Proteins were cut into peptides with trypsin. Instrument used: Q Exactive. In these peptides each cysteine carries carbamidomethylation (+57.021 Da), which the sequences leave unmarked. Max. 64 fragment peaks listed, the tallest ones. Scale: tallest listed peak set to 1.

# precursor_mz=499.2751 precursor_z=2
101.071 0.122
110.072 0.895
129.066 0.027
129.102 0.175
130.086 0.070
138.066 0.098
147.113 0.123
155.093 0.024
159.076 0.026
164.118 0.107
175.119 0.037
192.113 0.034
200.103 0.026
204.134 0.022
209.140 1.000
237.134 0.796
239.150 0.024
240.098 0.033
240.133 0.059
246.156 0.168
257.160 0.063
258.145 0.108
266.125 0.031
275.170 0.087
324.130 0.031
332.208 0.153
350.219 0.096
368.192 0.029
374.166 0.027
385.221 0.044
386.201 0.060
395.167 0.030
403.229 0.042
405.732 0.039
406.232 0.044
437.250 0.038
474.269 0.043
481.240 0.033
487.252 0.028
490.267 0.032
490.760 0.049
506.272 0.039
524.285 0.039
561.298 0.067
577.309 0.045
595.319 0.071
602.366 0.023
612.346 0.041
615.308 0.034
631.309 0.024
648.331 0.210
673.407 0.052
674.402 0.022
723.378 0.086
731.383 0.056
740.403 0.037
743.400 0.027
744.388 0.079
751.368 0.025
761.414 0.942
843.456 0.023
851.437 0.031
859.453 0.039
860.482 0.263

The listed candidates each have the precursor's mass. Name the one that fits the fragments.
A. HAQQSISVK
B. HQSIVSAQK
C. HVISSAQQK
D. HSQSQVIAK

The peptide is HVISSAQQK (C). For the b and y ions, the match counts are 3 for A, 6 for B, 15 for C and 3 for D.

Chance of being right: 99%
Ions assigned: imm. Q 101.07, imm. H 110.07, y1-H2O 129.10, y1-NH3 130.09, y1 147.11, internal SA 159.08, internal AQ 200.10, a2 209.14, b2 237.13, y2-H2O 257.16, y2-NH3 258.15, y2 275.17, b3-H2O 332.21, b3 350.22, internal SSAQ 374.17, y3-H2O 385.22, y3-NH3 386.20, y3 403.23, b4 437.25, y4 474.27, precursor-H2O++ 490.27, precursor-NH3++ 490.76, b5-H2O 506.27, b5 524.29, y5 561.30, b6-H2O 577.31, b6 595.32, y6-NH3 631.31, y6 648.33, b7 723.38, y7-H2O 743.40, y7-NH3 744.39, y7 761.41, y8-NH3 843.46, b8 851.44, y8 860.48